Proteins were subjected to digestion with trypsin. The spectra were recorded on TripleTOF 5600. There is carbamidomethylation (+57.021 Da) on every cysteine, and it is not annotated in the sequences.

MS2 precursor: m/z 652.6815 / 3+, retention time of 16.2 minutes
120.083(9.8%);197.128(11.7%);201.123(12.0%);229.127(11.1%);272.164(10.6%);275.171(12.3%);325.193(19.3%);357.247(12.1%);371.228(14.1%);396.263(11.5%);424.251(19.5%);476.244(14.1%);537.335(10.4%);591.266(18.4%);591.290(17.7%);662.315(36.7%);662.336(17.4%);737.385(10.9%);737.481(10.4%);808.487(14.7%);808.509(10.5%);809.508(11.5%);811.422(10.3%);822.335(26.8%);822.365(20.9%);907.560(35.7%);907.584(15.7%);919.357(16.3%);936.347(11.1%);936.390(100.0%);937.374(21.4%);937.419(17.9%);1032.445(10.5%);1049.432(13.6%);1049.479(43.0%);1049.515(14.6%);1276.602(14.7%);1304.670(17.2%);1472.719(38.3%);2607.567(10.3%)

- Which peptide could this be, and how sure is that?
  VTLGLPVGAVINCADNSGAK
Reliability: near certain, 99%
Next best: none found

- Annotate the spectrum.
  197.13 internal PV; 201.12 b2; 275.17 y3; 371.23 b4; 424.25 internal PVGAV; 476.24 y5; 537.34 internal PVGAVI; 591.27 y6; 662.32 y7; 808.49 b9; 822.34 y8; 907.56 b10; 919.36 y9-NH3; 936.39 y9; 1032.45 y10-NH3; 1049.48 y10; 1276.60 y13; 1472.72 y15

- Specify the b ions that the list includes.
  b2, b4, b9 and b10.

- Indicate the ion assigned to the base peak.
  m/z 936.390 represents y9, namely the last 9 residues (NCADNSGAK), charge 1+.

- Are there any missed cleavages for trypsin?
  No missed cleavages.

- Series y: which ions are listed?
  y3, y5, y6, y7, y8, y9, y10, y13 and y15.